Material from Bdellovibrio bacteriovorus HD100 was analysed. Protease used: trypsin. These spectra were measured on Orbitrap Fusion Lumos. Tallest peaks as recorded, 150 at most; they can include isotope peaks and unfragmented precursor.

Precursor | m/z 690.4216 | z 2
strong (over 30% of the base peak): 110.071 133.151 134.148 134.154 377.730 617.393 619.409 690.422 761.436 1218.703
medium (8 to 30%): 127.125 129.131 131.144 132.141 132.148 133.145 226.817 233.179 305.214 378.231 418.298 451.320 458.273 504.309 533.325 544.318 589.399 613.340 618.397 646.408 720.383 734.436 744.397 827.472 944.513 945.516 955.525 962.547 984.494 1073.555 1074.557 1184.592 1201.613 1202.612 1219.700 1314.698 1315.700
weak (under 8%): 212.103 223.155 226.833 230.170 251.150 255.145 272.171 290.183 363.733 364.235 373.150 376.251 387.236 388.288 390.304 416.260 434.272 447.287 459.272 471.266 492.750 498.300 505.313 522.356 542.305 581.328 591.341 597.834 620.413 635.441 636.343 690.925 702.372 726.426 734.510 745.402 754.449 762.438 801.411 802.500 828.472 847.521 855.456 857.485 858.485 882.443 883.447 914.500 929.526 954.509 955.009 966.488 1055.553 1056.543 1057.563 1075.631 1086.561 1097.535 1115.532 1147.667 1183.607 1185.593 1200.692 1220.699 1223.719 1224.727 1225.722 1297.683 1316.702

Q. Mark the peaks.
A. 451.32 is y1 +K(+304.21), 522.36 is y2 +A, 619.41 is y3 +P, 734.44 is y4 +D, 847.52 is y5 +I, 962.55 is y6 +D, 418.30 is b1 +(+304.21)-I, 533.33 is b2 +D, 646.41 is b3 +I, 761.44 is b4 +D, 858.49 is b5 +P, 929.53 is b6 +A, 390.30 is a1, 690.42 is parent^2, 305.21 is whole tag, 127.13 is reporter, 129.13 is reporter, 131.14 is reporter, 132.14 is reporter, 132.15 is reporter, 133.15 is reporter, 133.15 is reporter, 134.15 is reporter, 134.15 is reporter, 620.41 is y3 isotope, 690.93 is parent^2 isotope, 762.44 is b4 isotope

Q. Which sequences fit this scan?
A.
#1 (+304.21)-IDIDPAK(+304.21) [very high, 99%]
Looks chimeric with: (+304.21)-AGASEYTMQTLAAAQPR, charge 3, m/z 690.69; its peaks: 272.17 is y2, 471.27 is y4, 504.31 is b3, 542.31 is y5, 591.34 is b4, 613.34 is y6, 720.38 is b5, 726.43 is y7, 827.47 is y8, 883.45 is b6, 955.53 is y9, 984.49 is b7, 1115.53 is b8